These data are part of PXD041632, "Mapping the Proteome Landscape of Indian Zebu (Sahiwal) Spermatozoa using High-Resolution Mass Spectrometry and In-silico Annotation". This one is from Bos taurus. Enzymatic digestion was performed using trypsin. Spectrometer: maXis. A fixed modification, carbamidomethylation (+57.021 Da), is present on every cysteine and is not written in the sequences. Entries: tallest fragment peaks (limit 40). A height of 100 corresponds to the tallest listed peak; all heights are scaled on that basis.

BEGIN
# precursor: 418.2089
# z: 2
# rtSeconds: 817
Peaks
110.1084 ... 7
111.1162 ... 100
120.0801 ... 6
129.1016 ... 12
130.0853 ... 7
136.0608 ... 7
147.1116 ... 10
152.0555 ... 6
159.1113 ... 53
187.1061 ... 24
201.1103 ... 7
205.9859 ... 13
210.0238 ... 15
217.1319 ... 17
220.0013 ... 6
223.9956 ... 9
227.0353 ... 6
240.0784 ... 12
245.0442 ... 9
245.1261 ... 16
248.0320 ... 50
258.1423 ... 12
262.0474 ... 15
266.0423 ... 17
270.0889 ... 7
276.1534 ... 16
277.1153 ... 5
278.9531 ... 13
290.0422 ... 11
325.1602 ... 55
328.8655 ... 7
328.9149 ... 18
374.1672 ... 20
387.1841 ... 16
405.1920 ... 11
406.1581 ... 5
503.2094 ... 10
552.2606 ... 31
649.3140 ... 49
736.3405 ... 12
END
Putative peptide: VSPFEEK
P(correct): 99%
Elemental formula: C38H58N8O13
Calculated mass: 834.4123 Da
Precursor error: -10.9 ppm
Bonds covered: 6 of 6
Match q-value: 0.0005
Organism: Bos taurus
Neutral mass: 834.403 Da
Fragment assignments: [(120.0801, "immonium F"), (129.1016, "y1-18"), (130.0853, "y1-17"), (147.1116, "y1"), (159.1113, "a2"), (187.1061, "b2"), (217.1319, "int. PF-28"), (245.1261, "int. PF"), (258.1423, "y2-18"), (276.1534, "y2"), (277.1153, "int. FE"), (325.1602, "y5^2"), (374.1672, "int. PFE"), (387.1841, "y3-18"), (405.1920, "y3"), (406.1581, "int. FEE"), (503.2094, "int. PFEE"), (552.2606, "y4"), (649.3140, "y5"), (736.3405, "y6")]